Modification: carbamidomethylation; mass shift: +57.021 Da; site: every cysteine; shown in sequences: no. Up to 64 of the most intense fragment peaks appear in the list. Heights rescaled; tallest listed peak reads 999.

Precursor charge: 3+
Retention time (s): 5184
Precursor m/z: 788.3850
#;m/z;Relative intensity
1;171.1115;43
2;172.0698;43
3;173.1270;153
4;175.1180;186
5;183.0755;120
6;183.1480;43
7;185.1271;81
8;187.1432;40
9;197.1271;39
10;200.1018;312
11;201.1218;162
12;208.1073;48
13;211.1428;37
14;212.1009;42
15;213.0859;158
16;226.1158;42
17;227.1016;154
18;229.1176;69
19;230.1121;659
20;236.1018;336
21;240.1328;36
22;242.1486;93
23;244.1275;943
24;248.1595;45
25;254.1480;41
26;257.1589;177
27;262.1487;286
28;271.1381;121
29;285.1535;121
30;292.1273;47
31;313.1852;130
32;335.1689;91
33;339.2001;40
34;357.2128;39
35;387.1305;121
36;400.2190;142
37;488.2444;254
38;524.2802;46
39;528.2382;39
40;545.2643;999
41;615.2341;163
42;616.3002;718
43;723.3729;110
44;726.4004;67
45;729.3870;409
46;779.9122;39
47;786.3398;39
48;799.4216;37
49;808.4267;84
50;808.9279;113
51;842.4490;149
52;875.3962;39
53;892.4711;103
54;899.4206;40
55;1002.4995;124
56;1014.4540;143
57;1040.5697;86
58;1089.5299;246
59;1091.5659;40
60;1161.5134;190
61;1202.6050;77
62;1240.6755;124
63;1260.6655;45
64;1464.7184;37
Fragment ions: 175.1180 [y1 +R], 262.1487 [y2 +S], 488.2444 [y4 +PE], 545.2643 [y5 +G], 616.3002 [y6 +A], 729.3870 [y7 +L], 1002.4995 [y9 +CL], 1089.5299 [y10 +S], 1202.6050 [y11 +L], 1464.7184 [y13 +DF], 200.1018 [b2 +AQ], 313.1852 [b3 +L], 400.2190 [b4 +S], 786.3398 [b7 +PEC], 899.4206 [b8 +I], 1014.4540 [b9 +D], 1161.5134 [b10 +F], 528.2382 [y5-NH3], 183.0755 [b2-NH3], 173.1270 [int. LS-CO], 185.1271 [int. LA], 201.1218 [int. LS], 226.1158 [int. AGP], 227.1016 [int. PE], 229.1176 [int. ID], 242.1486 [int. QL], 339.2001 [int. LAGP], 387.1305 [int. PEC]
Leading candidate: AQLSPECIDFLSCLLAGPESR - very strong
Modified residues: only the fixed ones
Molecular formula: C101H163N27O34S2
Precursor mass error: +1.5 ppm
Intensity explained: 55%
Bond coverage: 15 of 20
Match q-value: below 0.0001
Order taken from the database: A1-Q2, P5-C7, C13-L14, P18-E19

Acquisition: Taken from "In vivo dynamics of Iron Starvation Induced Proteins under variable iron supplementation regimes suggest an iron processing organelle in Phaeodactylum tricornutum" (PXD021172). In terms of species, the sample is from Phaeodactylum tricornutum. Sample conditions: material: cells. The protease used was trypsin. Mass spectrometer used: Q Exactive Plus.